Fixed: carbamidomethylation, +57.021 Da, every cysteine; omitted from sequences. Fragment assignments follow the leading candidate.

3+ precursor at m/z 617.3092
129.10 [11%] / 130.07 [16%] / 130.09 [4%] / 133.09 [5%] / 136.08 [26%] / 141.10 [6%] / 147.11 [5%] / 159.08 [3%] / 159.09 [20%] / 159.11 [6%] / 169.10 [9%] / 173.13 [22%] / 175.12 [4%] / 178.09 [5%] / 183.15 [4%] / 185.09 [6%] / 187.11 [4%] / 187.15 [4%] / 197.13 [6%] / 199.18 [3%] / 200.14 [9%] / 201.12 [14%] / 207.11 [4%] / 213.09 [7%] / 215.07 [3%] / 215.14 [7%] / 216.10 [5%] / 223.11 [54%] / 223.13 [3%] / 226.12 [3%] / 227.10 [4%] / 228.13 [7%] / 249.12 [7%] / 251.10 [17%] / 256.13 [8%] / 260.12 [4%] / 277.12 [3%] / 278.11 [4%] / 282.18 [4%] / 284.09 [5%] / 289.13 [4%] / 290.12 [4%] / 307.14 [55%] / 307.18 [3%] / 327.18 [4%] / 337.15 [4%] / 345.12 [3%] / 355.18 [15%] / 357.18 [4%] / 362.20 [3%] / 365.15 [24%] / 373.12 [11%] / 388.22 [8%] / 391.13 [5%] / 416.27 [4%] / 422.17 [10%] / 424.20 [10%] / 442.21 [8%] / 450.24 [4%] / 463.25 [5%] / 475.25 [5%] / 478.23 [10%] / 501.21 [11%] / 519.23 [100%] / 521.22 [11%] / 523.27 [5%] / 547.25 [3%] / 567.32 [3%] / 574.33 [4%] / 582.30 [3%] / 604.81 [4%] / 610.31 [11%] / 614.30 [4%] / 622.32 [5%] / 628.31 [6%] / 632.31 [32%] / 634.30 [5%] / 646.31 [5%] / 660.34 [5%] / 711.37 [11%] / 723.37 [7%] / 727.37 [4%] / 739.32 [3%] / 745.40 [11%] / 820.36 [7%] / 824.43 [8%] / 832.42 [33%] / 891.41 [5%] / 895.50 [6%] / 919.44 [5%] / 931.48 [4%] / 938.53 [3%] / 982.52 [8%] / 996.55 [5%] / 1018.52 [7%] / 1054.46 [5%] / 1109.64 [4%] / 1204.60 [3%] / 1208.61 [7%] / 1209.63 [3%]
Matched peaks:
  147.11 y1 +K
  307.14 y2 +C
  422.17 y3 +D
  519.23 y4 +P
  260.12 y4++
  632.31 y5 +L
  745.40 y6 +I
  832.42 y7 +S
  931.48 y8 +V
  1204.60 y10 +WS
  251.10 b2 +SY
  365.15 b3 +N
  478.23 b4 +L
  646.31 b6 +PA
  919.44 b8 +WS
  129.10 y1-H2O
  130.09 y1-NH3
  289.13 y2-H2O
  290.12 y2-NH3
  501.21 y4-H2O
  614.30 y5-H2O
  727.37 y6-H2O
  628.31 b6-H2O
  223.11 a2
  337.15 a3
  450.24 a4
  141.10 internal PA-CO
  159.11 internal SV-CO
  169.10 internal PA
  173.13 internal SI-CO
  185.09 internal PD-CO
  187.11 internal SV
  200.14 internal NL-CO
  201.12 internal SI
  213.09 internal PD
  228.13 internal NL
  278.11 internal YN
  282.18 internal LPA
  355.18 internal PAW
  373.12 internal PDC
  442.21 internal PAWS
  136.08 imm Y
  159.09 imm W
Top candidate: SYNLPAWSVSILPDCK
Match confidence: almost certain, 99%
Alternatives: n/a
Modified residues: only the fixed ones
Chemical formula: C84H128N20O25S
Precursor error: -1.2 ppm
Share of listed intensity explained: 67%
Bond coverage: 12 of 15
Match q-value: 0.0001
Residues whose order the peaks leave open: S1-Y2, P5-A6, W7-S8

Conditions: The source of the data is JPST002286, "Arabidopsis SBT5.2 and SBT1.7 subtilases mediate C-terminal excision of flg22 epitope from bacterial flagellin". Sample details: organism: Arabidopsis thaliana; strain: Columbia; material: submerged culture medium; genotype: wild type; medium: B5 liquid medium with 1% sucrose; extract: Lys-C/trypsin digest. The protease used was trypsin. MS instrument: Q Exactive | fragmentation: HCD.